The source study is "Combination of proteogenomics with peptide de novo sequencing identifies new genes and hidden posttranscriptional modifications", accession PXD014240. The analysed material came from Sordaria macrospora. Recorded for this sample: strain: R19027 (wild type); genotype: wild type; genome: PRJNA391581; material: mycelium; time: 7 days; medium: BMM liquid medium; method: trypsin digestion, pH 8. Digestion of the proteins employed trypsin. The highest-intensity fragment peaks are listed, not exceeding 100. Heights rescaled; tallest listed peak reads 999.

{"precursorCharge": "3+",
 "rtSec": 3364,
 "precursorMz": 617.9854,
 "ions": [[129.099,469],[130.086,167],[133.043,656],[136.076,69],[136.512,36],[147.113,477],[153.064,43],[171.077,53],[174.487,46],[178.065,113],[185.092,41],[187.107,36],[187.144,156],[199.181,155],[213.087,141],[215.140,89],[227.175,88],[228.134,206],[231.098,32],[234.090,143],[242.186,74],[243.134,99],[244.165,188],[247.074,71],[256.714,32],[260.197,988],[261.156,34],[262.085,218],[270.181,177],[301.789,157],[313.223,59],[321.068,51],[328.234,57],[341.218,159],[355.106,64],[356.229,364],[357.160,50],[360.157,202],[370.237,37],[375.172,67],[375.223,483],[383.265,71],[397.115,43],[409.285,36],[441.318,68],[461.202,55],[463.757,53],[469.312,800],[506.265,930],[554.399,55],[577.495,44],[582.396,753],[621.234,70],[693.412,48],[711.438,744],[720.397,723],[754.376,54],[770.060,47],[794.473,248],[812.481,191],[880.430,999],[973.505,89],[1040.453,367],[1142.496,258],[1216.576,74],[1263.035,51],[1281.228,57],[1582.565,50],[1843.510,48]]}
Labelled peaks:
130.086,y1-NH3
133.043,C(cam) immonium
147.113,y1
187.144,int TI-CO
199.181,int LL-CO
213.087,int ET-H2O
215.140,int TI
227.175,int LL
228.134,int AGV
231.098,int ET
234.090,int TC(cam)-CO
242.186,y2-H2O
243.134,int LE
247.074,int MD
260.197,y2
262.085,int TC(cam)
270.181,int GVL
321.068,int C(cam)C(cam)
328.234,a4
341.218,int AGVL
356.229,b4
357.160,int C(cam)TI-H2O
360.157,int IMD
375.172,int C(cam)TI
375.223,y3
383.265,int GVLL
441.318,a5
469.312,b5
506.265,y4
554.399,a6
582.396,b6
711.438,b7
720.397,y6
794.473,b8-H2O
812.481,b8
880.430,y7
1040.453,y8
1216.576,b11-NH3
Possible identities: {"KAGVLLETC(cam)C(cam)TIMDLK": "99%"}
Modified residues: carbamidomethylation on C9 and carbamidomethylation on C10
Formula: C78H138N20O25S3
Precursor mass error: +2.1 ppm
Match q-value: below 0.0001